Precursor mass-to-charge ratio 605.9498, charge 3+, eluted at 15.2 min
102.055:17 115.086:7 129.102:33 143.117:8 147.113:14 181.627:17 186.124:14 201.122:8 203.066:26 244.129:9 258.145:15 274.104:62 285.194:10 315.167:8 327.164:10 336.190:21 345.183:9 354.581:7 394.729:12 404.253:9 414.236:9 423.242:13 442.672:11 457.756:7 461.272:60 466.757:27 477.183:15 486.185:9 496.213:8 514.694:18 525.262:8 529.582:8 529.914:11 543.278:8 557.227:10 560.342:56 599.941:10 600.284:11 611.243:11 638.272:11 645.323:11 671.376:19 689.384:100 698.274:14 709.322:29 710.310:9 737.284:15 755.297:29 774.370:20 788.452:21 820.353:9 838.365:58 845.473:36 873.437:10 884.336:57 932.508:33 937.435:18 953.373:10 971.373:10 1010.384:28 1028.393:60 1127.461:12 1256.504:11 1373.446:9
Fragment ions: {"immonium E": 102.055, "a(2)": 115.086, "y(1)-H2O": 129.102, "y(1)": 147.113, "int. GK": 186.124, "int. DS": 203.066, "int. SGV": 244.129, "y(2)-H2O": 258.145, "int. SGE": 274.104, "int. VGK": 285.194, "int. GKE": 315.167, "y(6)-H2O++": 336.190, "y(7)++": 394.729, "y(3)": 404.253, "y(8)-H2O++": 414.236, "y(8)++": 423.242, "b(9)++": 442.672, "y(4)": 461.272, "y(9)++": 466.757, "b(10)-H2O++": 477.183, "b(10)++": 486.185, "b(5)": 496.213, "y(15)+++": 529.582, "y(15)+++ isotope": 529.914, "y(5)": 560.342, "b(6)": 611.243, "y(6)-H2O": 671.376, "y(6)": 689.384, "b(7)": 698.274, "b(8)-H2O": 737.284, "b(8)": 755.297, "y(7)": 788.452, "y(8)": 845.473, "b(9)": 884.336, "y(9)": 932.508, "b(10)": 971.373, "b(11)-H2O": 1010.384, "b(11)": 1028.393, "b(12)": 1127.461, "b(13)": 1256.504}
Assignment: AASHEDSGESGVEVGKEK [secure, 99%]
PTMs: none; Precursor mass error: -0.4 ppm; Intensity explained: 74%; Bonds covered: 13 of 17; Observed mass: 1814.828 Da; Cleavage: one end was not made by the enzyme; Order not shown by the fragments: A1-S3, H4-E5, K16-E17

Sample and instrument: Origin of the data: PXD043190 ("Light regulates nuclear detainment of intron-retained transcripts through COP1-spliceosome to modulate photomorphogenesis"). Organism: Arabidopsis thaliana. Conditions of this sample: genotype: DCS3 overexpression (HA tag); treatment: immunoprecipitation bait DCS3 (HA tag). enzyme=trypsin. Instrument = Orbitrap Fusion; fragmentation = HCD.